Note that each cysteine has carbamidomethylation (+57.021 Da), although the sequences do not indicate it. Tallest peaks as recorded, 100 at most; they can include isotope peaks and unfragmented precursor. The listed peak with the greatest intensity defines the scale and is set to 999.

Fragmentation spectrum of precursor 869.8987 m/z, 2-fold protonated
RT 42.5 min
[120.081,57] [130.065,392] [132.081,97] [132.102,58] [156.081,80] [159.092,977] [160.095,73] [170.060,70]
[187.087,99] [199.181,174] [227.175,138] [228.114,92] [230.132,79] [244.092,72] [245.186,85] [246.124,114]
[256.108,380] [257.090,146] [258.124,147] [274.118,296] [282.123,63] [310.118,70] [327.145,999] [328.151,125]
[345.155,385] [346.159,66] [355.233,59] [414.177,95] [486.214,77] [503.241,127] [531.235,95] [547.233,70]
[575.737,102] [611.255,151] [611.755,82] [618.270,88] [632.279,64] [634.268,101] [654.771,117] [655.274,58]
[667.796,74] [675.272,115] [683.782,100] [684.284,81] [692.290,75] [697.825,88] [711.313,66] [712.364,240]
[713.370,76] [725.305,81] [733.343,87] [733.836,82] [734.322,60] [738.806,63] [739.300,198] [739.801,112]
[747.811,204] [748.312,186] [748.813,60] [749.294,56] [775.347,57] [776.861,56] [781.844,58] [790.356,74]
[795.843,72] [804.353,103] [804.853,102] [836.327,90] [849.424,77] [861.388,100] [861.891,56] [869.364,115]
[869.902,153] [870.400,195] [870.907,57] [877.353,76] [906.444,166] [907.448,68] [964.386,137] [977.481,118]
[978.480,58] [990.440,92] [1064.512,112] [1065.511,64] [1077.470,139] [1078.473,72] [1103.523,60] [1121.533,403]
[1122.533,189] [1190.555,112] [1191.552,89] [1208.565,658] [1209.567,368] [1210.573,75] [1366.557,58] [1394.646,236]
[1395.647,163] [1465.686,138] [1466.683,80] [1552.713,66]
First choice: WSAWSGSAGHHSDQLL
Match confidence: confident, 99%
Modified residues: none
Molecular formula: C77H107N23O24
Precursor error: -1.8 ppm
Matched intensity: 72%
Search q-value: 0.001
Protein match: Beta-crystallin A2 (CRYBA2, P26444)
Peptide ends: one end was not made by the enzyme
Peak annotations: b3-H2O (327.145); imm. W (159.092); y12 (1208.565); y11 (1121.533); b3 (345.155); b2-H2O (256.108); y12 isotope (1209.567); b2 (274.118); y6 (712.364); y13 (1394.646); b14²⁺ (747.811); b14-NH3²⁺ (739.300); prec²⁺ isotope (870.400); y11 isotope (1122.533); b14²⁺ isotope (748.312); y8 (906.444); y13 isotope (1395.647); prec²⁺ (869.902); internal AW (258.124); y2-H2O (227.175); y14 (1465.686); a4 (503.241); b3-H2O isotope (328.151); y9 (977.481); a2 (246.124); y10 (1064.512); b14-NH3²⁺ isotope (739.801); y12-H2O (1190.555); b15²⁺ (804.353); b15²⁺ isotope (804.853); b13²⁺ (683.782); prec-NH3²⁺ (861.388); b4 (531.235); y12-H2O isotope (1191.552); b5 (618.270); y13²⁺ (697.825); y14²⁺ (733.343); y2 (245.186); b13²⁺ isotope (684.284); y14 isotope (1466.683); y7 (849.424); y6 isotope (713.370); y12 2nd isotope (1210.573); imm. W isotope (160.095); b15-NH3²⁺ (795.843); internal DQ (244.092); y8 isotope (907.448); b3 isotope (346.159); y15 (1552.713); y10 isotope (1065.511); b14-H2O²⁺ (738.806); y11-H2O (1103.523); b14²⁺ 2nd isotope (748.813); y3-H2O (355.233); y1 (132.102); y9 isotope (978.480); b13 (1366.557); prec²⁺ 2nd isotope (870.907); prec-NH3²⁺ isotope (861.891); y15²⁺ (776.861)

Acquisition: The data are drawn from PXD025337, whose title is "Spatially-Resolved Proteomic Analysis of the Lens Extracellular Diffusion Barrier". Species sampled: Bos taurus. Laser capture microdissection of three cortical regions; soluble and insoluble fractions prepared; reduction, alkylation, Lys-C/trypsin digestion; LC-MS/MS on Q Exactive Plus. The sample was digested using trypsin. Fragmentation: HCD; instrument: Q Exactive Plus.